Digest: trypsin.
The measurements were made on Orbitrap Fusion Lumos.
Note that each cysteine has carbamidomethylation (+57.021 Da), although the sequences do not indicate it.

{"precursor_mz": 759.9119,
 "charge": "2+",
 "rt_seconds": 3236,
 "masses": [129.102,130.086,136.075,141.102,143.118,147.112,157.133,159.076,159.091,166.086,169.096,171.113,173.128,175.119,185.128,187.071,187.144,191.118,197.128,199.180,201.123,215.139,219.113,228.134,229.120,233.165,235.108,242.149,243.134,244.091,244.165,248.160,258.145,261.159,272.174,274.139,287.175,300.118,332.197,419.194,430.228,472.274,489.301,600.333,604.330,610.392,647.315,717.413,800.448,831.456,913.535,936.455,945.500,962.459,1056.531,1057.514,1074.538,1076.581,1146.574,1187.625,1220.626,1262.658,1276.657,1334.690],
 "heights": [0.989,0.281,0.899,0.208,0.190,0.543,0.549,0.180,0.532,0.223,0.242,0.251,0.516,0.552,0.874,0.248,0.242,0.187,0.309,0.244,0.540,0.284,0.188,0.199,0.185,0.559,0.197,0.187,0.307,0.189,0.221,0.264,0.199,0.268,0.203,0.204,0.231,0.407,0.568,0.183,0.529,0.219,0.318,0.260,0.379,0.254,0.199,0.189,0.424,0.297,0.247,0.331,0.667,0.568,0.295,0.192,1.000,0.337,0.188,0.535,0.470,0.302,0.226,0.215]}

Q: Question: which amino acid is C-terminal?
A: The residue is lysine (K).

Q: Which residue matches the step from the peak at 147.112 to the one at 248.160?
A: The gap equals 101.048 and corresponds to threonine (T), which has a residue mass of 101.048.

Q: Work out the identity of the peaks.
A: y1 = 147.112 | y2 = 248.160 | y4 = 489.301 | y5 = 604.330 | y6 = 717.413 | y7 = 831.456 | y8 = 945.500 | y9 = 1074.538 | y10 = 1187.625 | y11 = 1334.690 | b2 = 185.128 | b3 = 332.197 | y1-18 = 129.102 | y1-17 = 130.086 | y4-17 = 472.274 | y9-18 = 1056.531 | y9-17 = 1057.514 | a2 = 157.133

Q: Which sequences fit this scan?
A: {"IAFLENNLDQLTK": "almost certain, 99%"}